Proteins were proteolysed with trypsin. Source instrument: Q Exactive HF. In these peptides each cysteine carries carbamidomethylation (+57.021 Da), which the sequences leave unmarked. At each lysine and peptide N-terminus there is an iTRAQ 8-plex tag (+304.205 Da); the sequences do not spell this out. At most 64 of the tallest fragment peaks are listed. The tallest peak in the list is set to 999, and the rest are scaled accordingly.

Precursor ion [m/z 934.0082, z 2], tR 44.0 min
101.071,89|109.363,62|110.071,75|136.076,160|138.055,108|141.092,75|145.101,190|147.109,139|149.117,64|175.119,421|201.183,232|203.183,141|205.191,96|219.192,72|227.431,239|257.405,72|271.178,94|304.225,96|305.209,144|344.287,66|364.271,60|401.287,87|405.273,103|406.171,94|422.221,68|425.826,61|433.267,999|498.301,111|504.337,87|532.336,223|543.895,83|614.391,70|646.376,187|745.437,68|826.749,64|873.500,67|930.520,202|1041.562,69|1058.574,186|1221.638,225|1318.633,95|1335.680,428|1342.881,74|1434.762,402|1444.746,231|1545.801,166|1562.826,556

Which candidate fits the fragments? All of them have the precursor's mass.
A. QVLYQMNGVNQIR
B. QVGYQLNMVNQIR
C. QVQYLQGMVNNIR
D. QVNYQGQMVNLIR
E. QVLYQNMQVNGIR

Choose D, QVNYQGQMVNLIR. b and y ions matched to peaks: 5 for A, 5 for B, 5 for C, 13 for D and 5 for E.

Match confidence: confident, 99%
Assignments: 101.07 Imm-Q | 136.08 Imm-Y | 175.12 y1 | 271.18 y2-NH3 | 305.21 tag ion | 401.29 y3 | 405.27 a1 | 406.17 int(NYQ) | 433.27 b1 | 498.30 y4-NH3 | 504.34 a2 | 532.34 b2 | 614.39 y5 | 646.38 b3 | 745.44 y6 | 873.50 y7 | 930.52 y8 | 1041.56 y9-NH3 | 1058.57 y9 | 1221.64 y10 | 1318.63 y11-NH3 | 1335.68 y11 | 1434.76 y12